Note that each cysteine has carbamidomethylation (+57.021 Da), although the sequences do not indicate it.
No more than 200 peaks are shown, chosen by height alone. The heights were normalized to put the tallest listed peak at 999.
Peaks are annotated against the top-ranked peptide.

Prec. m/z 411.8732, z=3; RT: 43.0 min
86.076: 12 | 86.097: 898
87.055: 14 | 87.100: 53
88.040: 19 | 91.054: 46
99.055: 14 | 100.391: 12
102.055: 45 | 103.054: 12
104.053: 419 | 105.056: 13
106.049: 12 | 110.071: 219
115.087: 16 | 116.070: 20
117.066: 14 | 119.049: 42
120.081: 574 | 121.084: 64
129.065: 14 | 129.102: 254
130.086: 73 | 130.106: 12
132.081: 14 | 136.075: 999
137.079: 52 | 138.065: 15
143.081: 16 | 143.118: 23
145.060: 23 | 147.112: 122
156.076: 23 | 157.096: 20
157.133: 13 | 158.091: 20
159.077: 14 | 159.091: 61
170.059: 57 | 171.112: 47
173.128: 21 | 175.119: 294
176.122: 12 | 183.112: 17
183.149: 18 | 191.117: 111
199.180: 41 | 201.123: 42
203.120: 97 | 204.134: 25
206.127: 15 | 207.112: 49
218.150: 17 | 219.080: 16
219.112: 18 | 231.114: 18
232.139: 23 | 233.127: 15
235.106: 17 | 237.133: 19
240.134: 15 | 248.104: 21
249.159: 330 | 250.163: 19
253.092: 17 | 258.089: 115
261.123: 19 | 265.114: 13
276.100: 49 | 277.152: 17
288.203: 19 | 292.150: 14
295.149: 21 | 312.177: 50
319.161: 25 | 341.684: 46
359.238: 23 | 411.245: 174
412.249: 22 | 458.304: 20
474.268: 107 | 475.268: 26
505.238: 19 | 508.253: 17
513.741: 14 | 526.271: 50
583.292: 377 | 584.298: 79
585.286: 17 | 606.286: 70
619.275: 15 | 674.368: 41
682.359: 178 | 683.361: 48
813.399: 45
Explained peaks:
175.119 y1
312.177 y2
206.127 y3++
526.271 y4
583.292 y5
292.150 y5++
682.359 y6
341.684 y6++
813.399 y7
277.152 b2
158.091 y1-NH3
295.149 y2-NH3
249.159 a2
117.066 internal GS-CO
129.102 internal VG-CO
143.118 internal IG-CO
145.060 internal GS
157.096 internal VG
171.112 internal IG
203.120 internal MV-CO
219.080 internal SM
231.114 internal MV
237.133 internal VH
258.089 internal GSM-H2O
276.100 internal GSM
86.097 Imm-L/I
88.040 Imm-D
104.053 Imm-M
110.071 Imm-H
136.075 Imm-Y
87.100 Imm-L/I isotope
105.056 Imm-M isotope
130.106 internal VG-CO isotope
137.079 Imm-Y isotope
176.122 y1 isotope
250.163 a2 isotope
584.298 y5 isotope
683.361 y6 isotope
Proposed peptide: YIGSMVGDVHR
Confidence: very strong, 99%
Mods: none
Bond coverage: 8 of 10
Observed mass: 1232.598 Da

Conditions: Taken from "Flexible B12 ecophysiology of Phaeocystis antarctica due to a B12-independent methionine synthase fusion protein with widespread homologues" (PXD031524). The specimen is from Phaeocystis antarctica. Protease used: trypsin. For these measurements the instrument was Q Exactive.